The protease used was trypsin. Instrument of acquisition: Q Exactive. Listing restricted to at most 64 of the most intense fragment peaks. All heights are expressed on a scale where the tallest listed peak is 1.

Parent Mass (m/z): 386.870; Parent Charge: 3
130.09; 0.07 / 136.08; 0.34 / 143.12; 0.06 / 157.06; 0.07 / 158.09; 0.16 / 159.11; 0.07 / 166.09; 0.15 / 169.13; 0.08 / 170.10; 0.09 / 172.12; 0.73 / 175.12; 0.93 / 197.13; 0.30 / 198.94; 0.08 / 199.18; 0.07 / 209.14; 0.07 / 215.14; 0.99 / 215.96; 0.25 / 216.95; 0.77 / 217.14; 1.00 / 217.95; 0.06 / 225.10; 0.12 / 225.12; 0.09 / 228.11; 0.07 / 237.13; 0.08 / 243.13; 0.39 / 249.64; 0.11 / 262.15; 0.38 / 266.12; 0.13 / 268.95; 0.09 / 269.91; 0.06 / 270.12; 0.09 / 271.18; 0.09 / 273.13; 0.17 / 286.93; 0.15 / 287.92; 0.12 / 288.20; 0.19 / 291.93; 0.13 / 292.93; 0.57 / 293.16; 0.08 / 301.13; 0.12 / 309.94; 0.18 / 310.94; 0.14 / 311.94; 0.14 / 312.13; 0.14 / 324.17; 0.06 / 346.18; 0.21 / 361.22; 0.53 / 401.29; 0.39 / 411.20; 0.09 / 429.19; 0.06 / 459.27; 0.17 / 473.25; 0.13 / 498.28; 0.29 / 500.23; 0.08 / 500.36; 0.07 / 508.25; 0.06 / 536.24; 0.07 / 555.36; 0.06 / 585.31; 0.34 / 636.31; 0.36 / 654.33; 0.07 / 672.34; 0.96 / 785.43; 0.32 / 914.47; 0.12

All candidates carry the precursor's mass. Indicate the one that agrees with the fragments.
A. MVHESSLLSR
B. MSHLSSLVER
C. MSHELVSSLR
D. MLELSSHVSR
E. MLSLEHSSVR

MLELSSHVSR, listed as D. Looking at matched b and y ions, we get 2 for A, 1 for B, 2 for C, 10 for D and 5 for E.

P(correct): 99%
Fragment annotation: 158.09 -> y1-NH3; 175.12 -> y1; 217.14 -> a2; 249.64 -> y4 2+; 262.15 -> y2; 293.16 -> y5 2+; 312.13 -> SSH internal; 324.17 -> SHV internal; 346.18 -> a3; 361.22 -> y3; 411.20 -> SSHV internal; 498.28 -> y4; 585.31 -> y5; 654.33 -> y6-H2O; 672.34 -> y6; 785.43 -> y7; 914.47 -> y8
Probable second peptide in the scan: AGHYAASVIIR (3+), giving 266.12 -> b3; 288.20 -> y2; 401.29 -> y3; 429.19 -> b4; 500.23 -> b5; 500.36 -> y4